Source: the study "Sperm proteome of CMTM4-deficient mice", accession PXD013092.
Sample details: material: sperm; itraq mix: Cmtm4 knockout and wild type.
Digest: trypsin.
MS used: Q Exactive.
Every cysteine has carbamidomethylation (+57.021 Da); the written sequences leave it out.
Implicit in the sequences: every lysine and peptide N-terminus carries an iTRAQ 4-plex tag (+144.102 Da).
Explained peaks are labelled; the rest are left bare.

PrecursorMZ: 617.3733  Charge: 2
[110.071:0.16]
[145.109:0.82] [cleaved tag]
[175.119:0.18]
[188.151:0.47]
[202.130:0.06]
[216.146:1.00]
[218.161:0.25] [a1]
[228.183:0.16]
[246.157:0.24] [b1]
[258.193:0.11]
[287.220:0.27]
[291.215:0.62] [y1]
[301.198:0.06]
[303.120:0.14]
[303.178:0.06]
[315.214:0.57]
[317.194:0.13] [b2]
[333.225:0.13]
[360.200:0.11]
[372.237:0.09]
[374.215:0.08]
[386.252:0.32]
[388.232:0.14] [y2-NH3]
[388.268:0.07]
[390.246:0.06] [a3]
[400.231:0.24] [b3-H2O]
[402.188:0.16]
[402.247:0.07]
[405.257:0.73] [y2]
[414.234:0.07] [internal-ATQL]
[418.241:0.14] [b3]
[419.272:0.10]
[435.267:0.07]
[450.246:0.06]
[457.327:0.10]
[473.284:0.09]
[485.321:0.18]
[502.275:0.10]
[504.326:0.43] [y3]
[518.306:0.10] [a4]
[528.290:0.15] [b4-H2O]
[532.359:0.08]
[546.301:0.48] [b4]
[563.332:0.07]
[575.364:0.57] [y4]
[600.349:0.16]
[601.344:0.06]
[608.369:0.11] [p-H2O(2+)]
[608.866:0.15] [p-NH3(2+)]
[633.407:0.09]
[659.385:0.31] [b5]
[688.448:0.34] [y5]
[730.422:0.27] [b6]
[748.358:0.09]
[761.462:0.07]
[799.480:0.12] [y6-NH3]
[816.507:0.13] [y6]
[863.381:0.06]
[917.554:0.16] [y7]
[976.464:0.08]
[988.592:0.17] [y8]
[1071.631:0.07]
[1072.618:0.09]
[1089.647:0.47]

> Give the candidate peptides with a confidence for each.
- TATQLAVNK | confident, 99%

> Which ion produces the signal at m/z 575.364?
At m/z 575.364: y4, corresponding to the last 4 residues (AVNK), charge 1+.

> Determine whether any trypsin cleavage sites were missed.
Count: 0.

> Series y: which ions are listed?
y1, y2, y3, y4, y5, y6, y7 and y8.